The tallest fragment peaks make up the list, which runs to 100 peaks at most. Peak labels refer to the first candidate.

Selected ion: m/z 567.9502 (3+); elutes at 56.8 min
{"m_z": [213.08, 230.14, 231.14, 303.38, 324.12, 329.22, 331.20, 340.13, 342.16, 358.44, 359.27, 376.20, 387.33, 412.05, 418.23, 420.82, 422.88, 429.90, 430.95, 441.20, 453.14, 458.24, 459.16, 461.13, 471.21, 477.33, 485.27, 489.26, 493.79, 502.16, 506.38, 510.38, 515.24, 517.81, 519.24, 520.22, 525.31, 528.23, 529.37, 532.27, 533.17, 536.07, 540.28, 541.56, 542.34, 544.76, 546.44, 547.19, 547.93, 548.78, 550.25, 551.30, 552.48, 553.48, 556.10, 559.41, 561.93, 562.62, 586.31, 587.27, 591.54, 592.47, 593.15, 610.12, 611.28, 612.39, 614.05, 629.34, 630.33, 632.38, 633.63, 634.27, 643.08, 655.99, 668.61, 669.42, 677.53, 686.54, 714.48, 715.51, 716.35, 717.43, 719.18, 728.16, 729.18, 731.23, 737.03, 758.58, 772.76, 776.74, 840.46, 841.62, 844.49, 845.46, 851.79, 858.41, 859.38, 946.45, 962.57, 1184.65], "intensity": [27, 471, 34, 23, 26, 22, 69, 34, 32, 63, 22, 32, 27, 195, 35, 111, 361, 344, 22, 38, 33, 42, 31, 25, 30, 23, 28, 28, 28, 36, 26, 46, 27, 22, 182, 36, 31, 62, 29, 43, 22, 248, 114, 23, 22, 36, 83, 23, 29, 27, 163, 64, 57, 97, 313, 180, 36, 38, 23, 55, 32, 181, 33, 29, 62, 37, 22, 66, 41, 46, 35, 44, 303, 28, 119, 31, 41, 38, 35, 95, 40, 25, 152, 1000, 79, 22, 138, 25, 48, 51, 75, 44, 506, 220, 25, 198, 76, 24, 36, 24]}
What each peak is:
230.14,y2
331.20,y3
418.23,y4
519.24,y5
632.38,y6
858.41,y8
329.22,b1
458.24,b2
587.27,b3
715.51,b4
844.49,b5
422.88,b5++
536.07,b7++
592.47,b8++
643.08,b9++
737.03,b11++
213.08,y2-NH3
420.82,y8-H2O++
728.16,b11-H2O++
559.41,a3
520.22,y5 isotope
716.35,b4 isotope
845.46,b5 isotope
859.38,y8 isotope
Assignment: (tmt)-VEEQEPELTSTPN (confidence 99%)
Modifications: a TMT 6/10/11-plex tag on the N-terminus
Chemical formula: C69[13C]4H117N16[15N]O29
Calculated mass: 1700.8308 Da
Precursor error: -1.2 ppm
Cleavages seen: 10 of 12
From protein: Complement component 1 Q subcomponent-binding protein, mitochondrial (C1QBP, Q07021)
Residues: 155-167
Organism: Homo sapiens
Precursor neutral mass: 1700.829 Da
Order not shown by the fragments: P6-E7, P12-N13

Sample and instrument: Sample origin: Homo sapiens. Sample conditions: fraction: 2. Digestion protease: trypsin. The measurements used Orbitrap Fusion Lumos as the mass spectrometer and CID for fragmentation. Fragment masses are of low resolution, good to about 0.5 m/z.